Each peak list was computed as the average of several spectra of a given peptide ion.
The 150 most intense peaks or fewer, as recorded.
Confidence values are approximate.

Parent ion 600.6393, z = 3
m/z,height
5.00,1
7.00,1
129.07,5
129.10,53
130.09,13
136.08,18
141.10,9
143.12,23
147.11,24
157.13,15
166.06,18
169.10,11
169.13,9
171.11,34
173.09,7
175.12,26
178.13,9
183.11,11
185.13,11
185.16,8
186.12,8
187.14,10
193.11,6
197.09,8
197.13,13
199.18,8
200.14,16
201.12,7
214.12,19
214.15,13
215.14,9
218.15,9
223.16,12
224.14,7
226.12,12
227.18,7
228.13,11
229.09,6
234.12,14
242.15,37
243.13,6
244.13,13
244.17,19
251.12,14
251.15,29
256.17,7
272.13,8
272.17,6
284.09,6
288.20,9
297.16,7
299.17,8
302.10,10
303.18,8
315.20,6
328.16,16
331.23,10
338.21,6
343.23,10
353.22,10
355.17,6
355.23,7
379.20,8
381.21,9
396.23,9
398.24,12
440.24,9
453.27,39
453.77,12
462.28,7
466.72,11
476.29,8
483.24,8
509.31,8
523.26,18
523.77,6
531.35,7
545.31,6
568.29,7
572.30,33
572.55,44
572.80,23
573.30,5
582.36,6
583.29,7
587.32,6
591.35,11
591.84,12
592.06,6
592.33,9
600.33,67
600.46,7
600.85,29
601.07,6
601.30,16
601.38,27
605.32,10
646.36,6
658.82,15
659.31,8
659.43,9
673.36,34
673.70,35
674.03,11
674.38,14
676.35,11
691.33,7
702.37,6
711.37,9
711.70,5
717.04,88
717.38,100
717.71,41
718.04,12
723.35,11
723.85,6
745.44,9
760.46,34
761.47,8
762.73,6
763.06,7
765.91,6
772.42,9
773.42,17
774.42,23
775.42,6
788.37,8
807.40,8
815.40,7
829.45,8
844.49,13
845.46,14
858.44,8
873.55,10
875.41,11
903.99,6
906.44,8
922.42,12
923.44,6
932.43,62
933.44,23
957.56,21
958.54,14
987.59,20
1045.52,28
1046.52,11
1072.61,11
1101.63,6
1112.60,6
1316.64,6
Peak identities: 175.12 y1 | 303.18 y3 | 440.24 y4 | 568.29 y5 | 875.41 y7 | 932.43 y8 | 466.72 y8(2+) | 1045.52 y9 | 523.26 y9(2+) | 1316.64 y12 | 658.82 y12(2+) | 723.35 y13(2+) | 815.40 y15(2+) | 171.11 b2 | 242.15 b3 | 355.23 b4 | 224.14 b3-18 | 143.12 a2 | 214.15 a3 | 256.17 internal-AAL | 272.13 internal-GDV | 284.09 internal-EGD-18 | 302.10 internal-EGD | 136.08 immonium Y | 523.77 y9(2+) 13C | 723.85 y13(2+) 13C | 933.44 y8 13C | 1046.52 y9 13C
Peptide: VAALEGDVLGSY(+57.02)QHGAR (0.99)
Monoisotopic mass: 1798.8962 Da
Intensity explained: 20%
Bonds covered: 11 of 16
Taxon: Escherichia coli
Order not shown by the fragments: V1-A2, G6-V8, S11-Y12, G15-A16

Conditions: Origin (species): Escherichia coli. The data were collected using HCD fragmentation.